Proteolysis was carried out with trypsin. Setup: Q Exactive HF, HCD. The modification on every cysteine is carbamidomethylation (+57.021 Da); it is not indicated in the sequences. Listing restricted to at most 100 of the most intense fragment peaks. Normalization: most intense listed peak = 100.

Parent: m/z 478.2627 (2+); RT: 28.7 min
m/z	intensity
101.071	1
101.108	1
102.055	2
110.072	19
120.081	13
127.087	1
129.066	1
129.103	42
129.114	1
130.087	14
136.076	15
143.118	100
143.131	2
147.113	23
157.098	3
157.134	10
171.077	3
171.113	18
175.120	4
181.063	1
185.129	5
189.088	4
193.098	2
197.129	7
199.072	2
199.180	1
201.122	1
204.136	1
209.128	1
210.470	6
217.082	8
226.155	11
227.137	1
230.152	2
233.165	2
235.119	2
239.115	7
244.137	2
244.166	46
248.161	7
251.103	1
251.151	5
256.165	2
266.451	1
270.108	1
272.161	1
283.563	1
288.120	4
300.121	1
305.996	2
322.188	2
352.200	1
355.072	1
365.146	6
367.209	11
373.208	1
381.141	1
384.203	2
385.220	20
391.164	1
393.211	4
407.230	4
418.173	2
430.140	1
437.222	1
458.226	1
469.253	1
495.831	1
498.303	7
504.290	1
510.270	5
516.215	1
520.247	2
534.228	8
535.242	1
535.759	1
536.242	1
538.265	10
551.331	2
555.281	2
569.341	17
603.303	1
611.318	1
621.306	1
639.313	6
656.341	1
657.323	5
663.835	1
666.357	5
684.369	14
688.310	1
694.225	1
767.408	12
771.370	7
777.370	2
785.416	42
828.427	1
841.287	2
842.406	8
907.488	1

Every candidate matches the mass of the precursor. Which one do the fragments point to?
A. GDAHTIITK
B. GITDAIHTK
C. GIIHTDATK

B fits best.

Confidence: 99%
Fragment ions: 147.113 is y1+, 248.161 is y2+, 385.220 is y3+, 498.303 is y4+, 569.341 is y5+, 684.369 is y6+, 785.416 is y7+, 393.211 is y7++, 171.113 is b2+, 272.161 is b3+, 458.226 is b5+, 129.103 is y1-H2O+, 130.087 is y1-NH3+, 230.152 is y2-H2O+, 367.209 is y3-H2O+, 551.331 is y5-H2O+, 666.357 is y6-H2O+, 767.408 is y7-H2O+, 384.203 is y7-H2O++, 143.118 is a2+, 244.166 is a3+, 157.134 is internal-AI-CO, 185.129 is internal-AI, 189.088 is internal-TD-CO, 199.072 is internal-TD-H2O, 217.082 is internal-TD, 239.115 is internal-HT, 251.151 is internal-IH, 270.108 is internal-TDA-H2O, 288.120 is internal-TDA, 322.188 is internal-AIH, 352.200 is internal-IHT, 101.108 is imm. K, 110.072 is imm. H